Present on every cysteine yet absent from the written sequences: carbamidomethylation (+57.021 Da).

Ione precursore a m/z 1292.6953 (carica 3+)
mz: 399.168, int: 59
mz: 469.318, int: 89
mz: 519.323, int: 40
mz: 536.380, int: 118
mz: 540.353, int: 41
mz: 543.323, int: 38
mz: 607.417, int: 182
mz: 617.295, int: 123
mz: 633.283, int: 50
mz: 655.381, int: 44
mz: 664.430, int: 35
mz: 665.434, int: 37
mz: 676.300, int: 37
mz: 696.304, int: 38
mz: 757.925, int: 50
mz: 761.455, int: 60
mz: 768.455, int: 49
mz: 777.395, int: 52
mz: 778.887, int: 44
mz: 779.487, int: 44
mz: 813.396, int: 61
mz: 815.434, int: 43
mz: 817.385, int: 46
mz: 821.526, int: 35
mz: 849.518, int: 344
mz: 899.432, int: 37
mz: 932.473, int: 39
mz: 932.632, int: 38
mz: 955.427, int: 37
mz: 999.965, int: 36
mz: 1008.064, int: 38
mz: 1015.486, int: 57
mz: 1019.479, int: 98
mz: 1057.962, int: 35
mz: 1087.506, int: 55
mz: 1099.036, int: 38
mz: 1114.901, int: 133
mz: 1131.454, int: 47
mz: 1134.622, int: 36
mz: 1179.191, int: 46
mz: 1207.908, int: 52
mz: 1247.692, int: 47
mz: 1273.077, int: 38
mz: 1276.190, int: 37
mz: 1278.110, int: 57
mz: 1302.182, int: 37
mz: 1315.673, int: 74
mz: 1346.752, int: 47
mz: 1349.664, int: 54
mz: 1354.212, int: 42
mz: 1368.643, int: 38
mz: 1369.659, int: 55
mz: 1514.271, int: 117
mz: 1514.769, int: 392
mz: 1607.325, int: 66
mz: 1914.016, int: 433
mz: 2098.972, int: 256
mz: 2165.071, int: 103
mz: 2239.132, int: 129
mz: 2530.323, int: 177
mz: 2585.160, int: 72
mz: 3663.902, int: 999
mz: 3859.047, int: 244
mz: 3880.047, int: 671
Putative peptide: LVPLIAGNAPWDVPADYAVPVVDYTDAATILDAPPKK
ID confidence: 0.90
Mods: none
Backbone bonds with an ion: 12 of 36
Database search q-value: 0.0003
Source protein: Mitochondrial NADH:ubiquinone oxidoreductase 18 kDa subunit (CHLRE_13g568800v5, Q6UKY3)
Taxon: Chlamydomonas reinhardtii
Neutral mass: 3875.064 Da
Order taken from the database: L1-V2, P3-I5, N8-A9, P10-D12, P14-V19, P20-I30, P34-K37
Assigned peaks:
| m/z | ion |
|---|---|
| 469.32 | y4 |
| 540.35 | y5 |
| 655.38 | y6 |
| 768.46 | y7 |
| 1914.02 | y18 |
| 2530.32 | y24 |
| 1514.27 | y28++ |
| 3663.90 | y35 |
| 536.38 | b5 |
| 607.42 | b6 |
| 664.43 | b7 |
| 849.52 | b9 |
| 1247.69 | b12 |
| 1346.75 | b13 |
| 761.46 | b8-NH3 |
| 821.53 | a9 |
| 399.17 | PWD internal |
| 617.30 | PADYAV internal |
| 1514.77 | y28++ iso1 |

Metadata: Species: Chlamydomonas reinhardtii. Sample conditions: material: purified mitochondria; extract: immunoprecipitation eluate. Proteolysis was carried out with trypsin. MS used: Q Exactive.